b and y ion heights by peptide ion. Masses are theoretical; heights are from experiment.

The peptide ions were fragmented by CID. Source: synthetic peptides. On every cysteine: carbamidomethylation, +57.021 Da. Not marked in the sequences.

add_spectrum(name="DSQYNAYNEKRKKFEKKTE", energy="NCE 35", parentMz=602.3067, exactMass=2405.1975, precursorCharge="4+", ms2=[(203.066, 171, "b2"), (212.118, 1, "y5^3"), (249.108, 53, "y2"), (253.153, 5, "y4^2"), (261.141, 4, "y6^3"), (303.840, 1, "y7^3"), (317.674, 2, "y5^2"), (331.125, 157, "b3"), (346.538, 1, "y8^3"), (377.203, 38, "y3"), (391.208, 47, "y6^2"), (398.572, 9, "y9^3"), (441.270, 204, "y10^3"), (455.256, 43, "y7^2"), (457.209, 2, "b11^3"), (484.284, 38, "y11^3"), (494.188, 230, "b4"), (505.298, 50, "y4"), (522.298, 137, "y12^3"), (542.606, 5, "b13^3"), (576.653, 999, "y13^3"), (608.231, 12, "b5"), (634.341, 51, "y5"), (634.643, 51, "b15^3"), (638.346, 52, "y15^3"), (661.401, 75, "y10^2"), (677.341, 13, "b16^3"), (679.268, 52, "b6"), (685.310, 15, "b11^2"), (720.039, 82, "b17^3"), (725.922, 45, "y11^2"), (749.358, 25, "b12^2"), (753.722, 77, "b18^3"), (764.397, 102, "y18^3"), (781.409, 84, "y6"), (782.944, 89, "y12^2"), (813.405, 39, "b13^2"), (842.332, 18, "b7"), (864.476, 56, "y13^2"), (899.994, 72, "y14^2"), (909.504, 25, "y7"), (956.374, 4, "b8"), (957.016, 45, "y15^2"), (1037.599, 6, "y8"), (1038.547, 7, "y16^2"), (1085.417, 9, "b9"), (1213.512, 1, "b10")])

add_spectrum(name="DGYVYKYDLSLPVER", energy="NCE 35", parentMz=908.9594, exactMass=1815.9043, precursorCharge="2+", ms2=[(304.162, 17, "y2"), (336.119, 80, "b3"), (403.230, 17, "y3"), (407.245, 65, "y7^2"), (435.187, 91, "b4"), (445.208, 11, "b7^2"), (500.283, 434, "y4"), (502.722, 40, "b8^2"), (546.290, 21, "y9^2"), (559.264, 13, "b9^2"), (598.251, 145, "b5"), (610.338, 90, "y10^2"), (613.367, 161, "y5"), (659.322, 10, "b11^2"), (691.869, 122, "y11^2"), (700.399, 321, "y6"), (726.346, 60, "b6"), (741.404, 100, "y12^2"), (757.382, 14, "b13^2"), (813.483, 453, "y7"), (822.935, 35, "y13^2"), (851.446, 720, "y14^2"), (889.409, 180, "b7"), (928.510, 439, "y8"), (1004.436, 204, "b8"), (1091.573, 999, "y9"), (1117.520, 113, "b9"), (1204.552, 75, "b10"), (1219.668, 380, "y10"), (1317.636, 139, "b11"), (1382.731, 330, "y11"), (1414.689, 6, "b12"), (1481.800, 16, "y12"), (1513.757, 7, "b13"), (1642.800, 49, "b14"), (1644.863, 3, "y13")])

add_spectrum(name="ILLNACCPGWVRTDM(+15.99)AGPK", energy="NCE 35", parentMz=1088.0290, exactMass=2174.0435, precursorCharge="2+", ms2=[(340.259, 18, "b3"), (372.224, 122, "y4"), (454.302, 53, "b4"), (519.260, 421, "y5"), (525.340, 107, "b5"), (588.795, 19, "y10^2"), (617.306, 31, "y11^2"), (634.286, 69, "y6"), (665.832, 23, "y12^2"), (685.370, 74, "b6"), (735.334, 92, "y7"), (745.848, 61, "y13^2"), (771.389, 8, "b13^2"), (845.401, 149, "b7"), (861.381, 244, "y15^2"), (891.435, 369, "y8"), (902.421, 45, "b15^2"), (937.939, 35, "b16^2"), (966.450, 275, "b17^2"), (990.504, 330, "y9"), (1031.487, 154, "y18^2"), (1176.583, 80, "y10"), (1185.554, 108, "b10"), (1233.604, 98, "y11"), (1284.623, 71, "b11"), (1330.657, 939, "y12"), (1440.724, 162, "b12"), (1490.688, 287, "y13"), (1541.772, 62, "b13"), (1650.719, 130, "y14"), (1656.798, 999, "b14"), (1721.756, 50, "y15"), (1803.834, 70, "b15"), (1835.799, 47, "y16"), (1874.871, 81, "b16"), (1931.892, 143, "b17"), (1948.883, 11, "y17")])

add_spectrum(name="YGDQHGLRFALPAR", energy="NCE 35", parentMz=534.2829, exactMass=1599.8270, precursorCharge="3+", ms2=[(172.108, 45, "y3^2"), (175.119, 107, "y1"), (221.092, 72, "b2"), (246.156, 25, "y2"), (264.169, 23, "y5^2"), (301.122, 79, "b5^2"), (329.633, 36, "b6^2"), (336.119, 211, "b3"), (343.209, 134, "y3"), (386.175, 77, "b7^2"), (415.753, 219, "y7^2"), (456.293, 229, "y4"), (464.178, 413, "b4"), (464.225, 413, "b8^2"), (472.295, 143, "y8^2"), (500.806, 952, "y9^2"), (569.336, 581, "y10^2"), (573.278, 344, "b10^2"), (601.237, 148, "b5"), (629.820, 255, "b11^2"), (633.365, 516, "y11^2"), (658.258, 130, "b6"), (674.398, 185, "y6"), (678.346, 186, "b12^2"), (690.878, 610, "y12^2"), (713.865, 222, "b13^2"), (719.389, 999, "y13^2"), (771.342, 70, "b7"), (830.500, 17, "y7"), (927.443, 31, "b8"), (943.584, 15, "y8"), (1000.605, 2, "y9"), (1145.549, 2, "b10"), (1258.633, 9, "b11")])

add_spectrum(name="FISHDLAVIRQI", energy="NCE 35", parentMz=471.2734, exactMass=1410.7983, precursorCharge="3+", ms2=[(243.129, 60, "b4^2"), (260.160, 21, "y2"), (261.160, 63, "b2"), (265.176, 148, "y4^2"), (314.711, 279, "y5^2"), (348.192, 36, "b3"), (350.229, 50, "y6^2"), (357.184, 101, "b6^2"), (392.703, 254, "b7^2"), (406.771, 105, "y7^2"), (416.262, 389, "y3"), (442.237, 450, "b8^2"), (464.285, 5, "y8^2"), (485.251, 24, "b4"), (498.779, 132, "b9^2"), (529.346, 999, "y4"), (532.814, 8, "y9^2"), (576.330, 360, "y10^2"), (576.830, 254, "b10^2"), (600.278, 98, "b5"), (628.414, 383, "y5"), (632.872, 23, "y11^2"), (640.859, 243, "b11^2"), (699.451, 104, "y6"), (713.362, 134, "b6"), (784.399, 446, "b7"), (812.535, 24, "y7"), (883.467, 159, "b8"), (927.562, 1, "y8"), (996.551, 1, "b9"), (1152.652, 1, "b10")])

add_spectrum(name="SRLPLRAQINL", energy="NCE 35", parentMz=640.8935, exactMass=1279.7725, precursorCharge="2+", ms2=[(244.140, 406, "b2"), (246.145, 128, "y2"), (284.184, 7, "b5^2"), (357.224, 200, "b3"), (359.229, 39, "y3"), (362.235, 209, "b6^2"), (397.753, 124, "b7^2"), (414.259, 13, "y7^2"), (454.277, 78, "b4"), (461.783, 288, "b8^2"), (462.785, 63, "y8^2"), (487.287, 87, "y4"), (518.325, 292, "b9^2"), (519.327, 43, "y9^2"), (558.325, 118, "y5"), (567.361, 432, "b5"), (575.346, 848, "b10^2"), (597.378, 143, "y10^2"), (714.426, 91, "y6"), (723.462, 149, "b6"), (794.500, 148, "b7"), (827.510, 44, "y7"), (922.558, 15, "b8"), (924.562, 999, "y8"), (1035.642, 21, "b9"), (1037.647, 943, "y9")])

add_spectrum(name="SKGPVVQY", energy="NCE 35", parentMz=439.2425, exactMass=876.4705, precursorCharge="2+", ms2=[(185.608, 4, "b4^2"), (235.142, 9, "b5^2"), (284.676, 24, "b6^2"), (310.140, 326, "y2"), (348.706, 219, "b7^2"), (395.727, 9, "y7^2"), (409.208, 256, "y3"), (469.277, 384, "b5"), (508.277, 18, "y4"), (568.345, 599, "b6"), (605.329, 43, "y5"), (662.351, 409, "y6"), (696.404, 999, "b7"), (790.446, 5, "y7")])

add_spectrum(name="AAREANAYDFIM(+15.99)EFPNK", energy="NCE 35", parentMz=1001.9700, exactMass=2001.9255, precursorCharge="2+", ms2=[(299.183, 11, "b3"), (358.208, 308, "y3"), (424.206, 46, "b8^2"), (428.225, 33, "b4"), (481.720, 4, "b9^2"), (499.262, 24, "b5"), (505.277, 262, "y4"), (521.257, 8, "y8^2"), (555.254, 28, "b10^2"), (613.305, 76, "b6"), (634.320, 73, "y5"), (660.302, 3, "y10^2"), (684.342, 95, "b7"), (685.314, 64, "b12^2"), (695.821, 20, "y11^2"), (749.835, 32, "b13^2"), (781.355, 159, "y6"), (788.361, 13, "y13^2"), (823.369, 28, "b14^2"), (847.406, 155, "b8"), (871.896, 72, "b15^2"), (894.439, 77, "y7"), (928.917, 85, "b16^2"), (930.933, 68, "y15^2"), (962.433, 999, "b9"), (966.451, 133, "y16^2"), (1041.507, 459, "y8"), (1109.501, 116, "b10"), (1156.534, 105, "y9"), (1222.585, 382, "b11"), (1319.598, 48, "y10"), (1369.620, 101, "b12"), (1390.635, 55, "y11"), (1498.663, 361, "b13"), (1504.678, 45, "y12"), (1575.715, 30, "y13"), (1645.732, 790, "b14"), (1704.757, 20, "y14"), (1856.827, 50, "b16")])

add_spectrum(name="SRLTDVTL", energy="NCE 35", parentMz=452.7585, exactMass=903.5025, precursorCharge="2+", ms2=[(132.102, 113, "y1"), (233.150, 578, "y2"), (244.140, 30, "b2"), (287.153, 4, "b5^2"), (332.218, 42, "y3"), (336.687, 12, "b6^2"), (357.224, 27, "b3"), (387.211, 641, "b7^2"), (409.243, 14, "y7^2"), (447.245, 3, "y4"), (458.272, 36, "b4"), (548.293, 16, "y5"), (573.299, 79, "b5"), (661.377, 50, "y6"), (672.367, 851, "b6"), (773.415, 999, "b7"), (817.478, 1, "y7")])

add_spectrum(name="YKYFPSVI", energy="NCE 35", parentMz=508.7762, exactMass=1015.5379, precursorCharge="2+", ms2=[(231.170, 80, "y2"), (292.166, 202, "b2"), (318.202, 22, "y3"), (350.179, 3, "b5^2"), (393.695, 14, "b6^2"), (415.255, 999, "y4"), (427.245, 1, "y7^2"), (443.229, 547, "b7^2"), (455.229, 59, "b3"), (562.324, 77, "y5"), (602.297, 804, "b4"), (699.350, 65, "b5"), (725.387, 209, "y6"), (786.382, 151, "b6"), (853.482, 14, "y7"), (885.451, 839, "b7")])

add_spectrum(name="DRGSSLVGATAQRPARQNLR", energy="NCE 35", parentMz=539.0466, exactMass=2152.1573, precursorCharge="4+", ms2=[(165.082, 1, "b3^2"), (175.119, 104, "y1"), (229.473, 19, "y5^3"), (252.114, 12, "b5^2"), (253.152, 11, "y6^3"), (272.135, 75, "b2"), (285.503, 26, "y7^3"), (288.203, 32, "y2"), (308.656, 17, "b6^2"), (329.157, 45, "b3"), (337.537, 17, "y8^3"), (343.706, 26, "y5^2"), (358.190, 28, "b7^2"), (379.225, 20, "y6^2"), (380.223, 34, "y9^3"), (386.701, 40, "b8^2"), (402.246, 45, "y3"), (403.902, 65, "y10^3"), (422.220, 28, "b9^2"), (427.751, 188, "y7^2"), (437.585, 103, "y11^3"), (461.264, 165, "y12^3"), (466.248, 54, "b14^3"), (480.271, 488, "y13^3"), (489.927, 118, "b15^3"), (503.221, 302, "b5"), (508.262, 136, "b11^2"), (530.305, 519, "y4"), (550.989, 108, "y15^3"), (569.831, 179, "y9^2"), (572.291, 64, "b12^2"), (579.999, 269, "y16^3"), (605.350, 117, "y10^2"), (609.010, 245, "y17^3"), (616.305, 999, "b6"), (622.661, 388, "b18^3"), (650.342, 105, "b13^2"), (655.874, 223, "y11^2"), (686.406, 76, "y5"), (691.392, 134, "y12^2"), (698.868, 246, "b14^2"), (715.373, 235, "b7"), (719.903, 931, "y13^2"), (734.387, 56, "b15^2"), (757.443, 15, "y6"), (769.437, 204, "y14^2"), (772.395, 189, "b8"), (812.437, 28, "b16^2"), (825.979, 23, "y15^2"), (843.432, 67, "b9"), (854.495, 38, "y7"), (869.495, 17, "y16^2"), (876.467, 20, "b17^2"), (933.488, 17, "b18^2"), (941.522, 4, "y18^2"), (944.480, 11, "b10"), (1010.597, 2, "y8"), (1015.517, 3, "b11"), (1019.572, 3, "y19^2"), (1138.655, 1, "y9"), (1143.575, 4, "b12"), (1209.692, 1, "y10"), (1381.777, 1, "y12"), (1396.729, 1, "b14")])